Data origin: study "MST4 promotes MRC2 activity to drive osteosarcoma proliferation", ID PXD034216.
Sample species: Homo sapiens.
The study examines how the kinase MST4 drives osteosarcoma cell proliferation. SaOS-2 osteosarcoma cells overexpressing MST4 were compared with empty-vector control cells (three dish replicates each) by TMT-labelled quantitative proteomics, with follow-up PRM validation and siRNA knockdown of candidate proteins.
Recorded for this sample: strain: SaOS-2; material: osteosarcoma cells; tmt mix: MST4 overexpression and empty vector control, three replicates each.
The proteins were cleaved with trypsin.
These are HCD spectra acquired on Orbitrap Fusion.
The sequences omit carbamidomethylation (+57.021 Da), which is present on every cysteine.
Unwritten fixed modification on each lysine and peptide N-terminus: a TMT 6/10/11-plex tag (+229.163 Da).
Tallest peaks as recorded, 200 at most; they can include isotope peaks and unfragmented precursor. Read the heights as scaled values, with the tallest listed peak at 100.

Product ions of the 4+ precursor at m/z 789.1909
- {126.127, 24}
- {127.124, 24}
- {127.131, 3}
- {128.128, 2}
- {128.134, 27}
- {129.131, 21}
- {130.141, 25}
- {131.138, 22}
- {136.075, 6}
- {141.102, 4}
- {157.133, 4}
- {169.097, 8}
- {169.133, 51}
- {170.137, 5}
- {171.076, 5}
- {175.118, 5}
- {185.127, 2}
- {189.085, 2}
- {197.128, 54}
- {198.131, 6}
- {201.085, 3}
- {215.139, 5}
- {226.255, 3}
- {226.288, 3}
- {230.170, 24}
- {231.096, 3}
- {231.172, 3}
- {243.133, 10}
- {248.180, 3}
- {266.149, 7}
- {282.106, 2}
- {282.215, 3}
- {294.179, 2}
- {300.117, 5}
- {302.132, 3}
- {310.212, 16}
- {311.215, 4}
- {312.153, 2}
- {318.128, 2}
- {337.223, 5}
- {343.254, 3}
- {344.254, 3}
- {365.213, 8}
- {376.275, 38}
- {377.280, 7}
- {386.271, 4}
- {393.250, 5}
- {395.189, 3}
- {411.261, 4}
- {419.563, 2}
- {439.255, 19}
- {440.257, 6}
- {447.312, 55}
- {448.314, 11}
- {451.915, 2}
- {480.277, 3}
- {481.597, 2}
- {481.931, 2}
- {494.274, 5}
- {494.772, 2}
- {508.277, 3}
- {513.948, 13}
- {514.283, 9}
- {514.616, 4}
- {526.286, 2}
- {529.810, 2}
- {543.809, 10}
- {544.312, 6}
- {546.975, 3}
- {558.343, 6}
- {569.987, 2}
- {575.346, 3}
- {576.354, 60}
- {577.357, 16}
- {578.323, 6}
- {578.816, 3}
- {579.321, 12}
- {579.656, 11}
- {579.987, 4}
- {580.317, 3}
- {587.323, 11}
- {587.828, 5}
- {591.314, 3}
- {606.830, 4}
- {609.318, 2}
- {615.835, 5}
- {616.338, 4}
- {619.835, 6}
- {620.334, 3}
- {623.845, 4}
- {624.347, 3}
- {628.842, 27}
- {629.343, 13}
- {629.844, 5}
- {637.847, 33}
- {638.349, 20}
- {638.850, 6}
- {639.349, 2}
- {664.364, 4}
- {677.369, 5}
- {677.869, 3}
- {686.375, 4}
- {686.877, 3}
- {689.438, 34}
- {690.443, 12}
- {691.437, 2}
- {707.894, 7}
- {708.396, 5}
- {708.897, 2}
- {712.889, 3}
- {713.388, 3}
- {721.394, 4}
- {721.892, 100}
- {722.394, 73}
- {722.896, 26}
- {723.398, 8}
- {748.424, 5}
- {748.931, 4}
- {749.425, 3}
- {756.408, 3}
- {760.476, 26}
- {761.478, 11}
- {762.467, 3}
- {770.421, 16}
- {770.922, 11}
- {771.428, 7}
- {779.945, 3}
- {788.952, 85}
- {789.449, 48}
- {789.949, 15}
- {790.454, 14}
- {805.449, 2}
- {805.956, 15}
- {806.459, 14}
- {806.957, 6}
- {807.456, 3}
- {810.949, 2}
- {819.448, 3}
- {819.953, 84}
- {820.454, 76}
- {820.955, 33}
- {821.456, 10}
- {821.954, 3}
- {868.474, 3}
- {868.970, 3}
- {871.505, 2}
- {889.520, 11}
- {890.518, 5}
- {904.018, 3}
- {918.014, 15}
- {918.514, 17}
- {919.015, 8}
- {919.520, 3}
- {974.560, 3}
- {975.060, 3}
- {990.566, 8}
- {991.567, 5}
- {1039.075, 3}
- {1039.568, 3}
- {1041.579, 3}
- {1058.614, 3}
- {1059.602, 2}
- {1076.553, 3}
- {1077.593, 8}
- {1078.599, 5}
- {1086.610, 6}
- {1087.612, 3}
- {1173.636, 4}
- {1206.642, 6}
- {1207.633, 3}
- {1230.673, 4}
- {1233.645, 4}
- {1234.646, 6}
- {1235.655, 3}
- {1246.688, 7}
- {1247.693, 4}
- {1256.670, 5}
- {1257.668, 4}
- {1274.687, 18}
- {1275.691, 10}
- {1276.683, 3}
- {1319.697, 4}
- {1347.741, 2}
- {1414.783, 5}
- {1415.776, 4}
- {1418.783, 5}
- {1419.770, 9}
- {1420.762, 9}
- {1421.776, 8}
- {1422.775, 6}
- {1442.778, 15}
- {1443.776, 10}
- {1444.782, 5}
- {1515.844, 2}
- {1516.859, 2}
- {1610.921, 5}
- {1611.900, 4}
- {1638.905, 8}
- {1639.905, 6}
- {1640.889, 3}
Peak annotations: tag reporter 126.13; tag reporter 127.12; tag reporter 127.13; tag reporter 128.13; tag reporter 128.13; tag reporter 129.13; tag reporter 130.14; tag reporter 131.14; int. PA-CO 141.10; int. AI-CO 157.13; int. PA 169.10; int. PV-CO 169.13; int. PV-CO+i 170.14; int. ST-H2O 171.08; int. AI 185.13; int. ST 189.09; int. PV 197.13; int. PV+i 198.13; int. EA 201.09; int. IE-CO 215.14; whole tag 230.17; int. TE 231.10; whole tag+i 231.17; int. IE 243.13; int. PAP 266.15; int. PVP 294.18; int. EST-H2O 300.12; int. TEA 302.13; int. PVI 310.21; int. PVI+i 311.22; int. EST 318.13; y_1 376.28; y_1+i 377.28; b_1 386.27; int. PVPV 393.25; int. PVIE 439.26; int. PVIE+i 440.26; y_2 447.31; y_2+i 448.31; b_7²⁺ 494.27; b_7²⁺+i 494.77; int. PVIES 526.29; b_8²⁺ 543.81; b_8²⁺+i 544.31; y_3-H2O 558.34; y_3 576.35; y_3+i 577.36; b_9-H2O²⁺ 578.32; b_9-NH3²⁺ 578.82; b_9²⁺ 587.32; b_9²⁺+i 587.83; b_10-H2O²⁺ 628.84; b_10-H2O²⁺+i 629.34; b_10-H2O²⁺+2i 629.84; b_10²⁺ 637.85; b_10²⁺+i 638.35; b_10²⁺+2i 638.85; b_10²⁺+3i 639.35; b_11-H2O²⁺ 677.37; b_11-H2O²⁺+i 677.87; b_11²⁺ 686.38; b_11²⁺+i 686.88; y_4 689.44; y_4+i 690.44; b_12-H2O²⁺ 712.89; b_12-H2O²⁺+i 713.39; b_12²⁺ 721.89; b_12²⁺+i 722.39; b_12²⁺+2i 722.90; b_12²⁺+3i 723.40; y_5 760.48; y_5+i 761.48; b_13²⁺ 770.42; b_13²⁺+i 770.92; b_13²⁺+2i 771.43; b_14-H2O²⁺ 810.95; b_14²⁺ 819.95; b_14²⁺+i 820.45; b_14²⁺+2i 820.96; b_14²⁺+3i 821.46; b_15²⁺ 868.47; b_15²⁺+i 868.97; y_6-H2O 871.51; y_6 889.52; y_6+i 890.52; b_16²⁺ 918.01; b_16²⁺+i 918.51; b_16²⁺+2i 919.02; b_16²⁺+3i 919.52; b_17²⁺ 974.56; b_17²⁺+i 975.06; y_7 990.57; y_7+i 991.57; b_18²⁺ 1039.08; b_18²⁺+i 1039.57; a_8 1058.61; y_8 1077.59; y_8+i 1078.60; b_8 1086.61; b_8+i 1087.61; b_9 1173.64; y_9 1206.64; a_10 1246.69; a_10+i 1247.69; b_10-H2O 1256.67; b_10-H2O+i 1257.67; b_10 1274.69; b_10+i 1275.69; b_10+2i 1276.68; a_12 1414.78; a_12+i 1415.78; y_11 1418.78; b_12 1442.78; b_12+i 1443.78; b_12+2i 1444.78; y_12 1515.84; y_12+i 1516.86; b_14 1638.91; b_14+i 1639.91
Possible sequences:
* RPSTSQTVSTPAPVPVIESTEAIEAK (secure, 99%)
PTMs: only the fixed ones | Formula: C132[13C]8H235N33[15N]2O46 | Calculated mass: 3152.7335 Da | Share of listed intensity explained: 76% | Cleavages seen: 20 of 25 | Source protein: Nucleoprotein TPR (TPR, P12270) | Taxon: Homo sapiens | Measured neutral mass: 3152.734 Da